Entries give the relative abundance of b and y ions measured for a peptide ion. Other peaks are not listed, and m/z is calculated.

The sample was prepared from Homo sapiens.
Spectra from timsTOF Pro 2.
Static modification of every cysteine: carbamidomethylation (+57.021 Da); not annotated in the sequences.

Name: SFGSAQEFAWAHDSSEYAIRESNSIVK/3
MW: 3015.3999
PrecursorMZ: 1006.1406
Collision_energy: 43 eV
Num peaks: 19
246.181 58 y2
292.129 40 b3
450.198 7 b5
578.257 44 b6
640.354 100 y11^2
707.299 71 b7
761.323 6 b14^2
849.421 46 y15^2
854.368 39 b8
917.950 58 y16^2
953.469 50 y17^2
1082.027 63 y19^2
1111.484 40 b10
1155.561 32 y20^2
1220.082 58 y21^2
1284.112 79 y22^2
1329.578 66 b24^2
1391.657 87 y25^2
1435.654 71 b26^2

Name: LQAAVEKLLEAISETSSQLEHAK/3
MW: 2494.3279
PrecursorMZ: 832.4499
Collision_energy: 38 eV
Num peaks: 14
242.150 58 b2
313.187 38 b3
384.224 54 b4
483.293 64 b5
612.335 65 b6
842.462 55 b16^2
878.460 70 y16^2
899.458 70 y8
942.507 100 y17^2
1007.029 41 y18^2
1056.563 58 y19^2
1092.081 36 y20^2
1127.600 56 y21^2
1139.600 36 b21^2

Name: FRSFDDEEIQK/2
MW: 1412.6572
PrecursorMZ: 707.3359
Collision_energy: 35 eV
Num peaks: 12
388.255 48 y3
517.298 28 y4
538.277 53 b4
646.341 36 y5
653.304 27 b5
761.368 43 y6
768.331 53 b6
876.395 53 y7
897.374 46 b7
1026.416 100 b8
1139.500 27 b9
1267.559 15 b10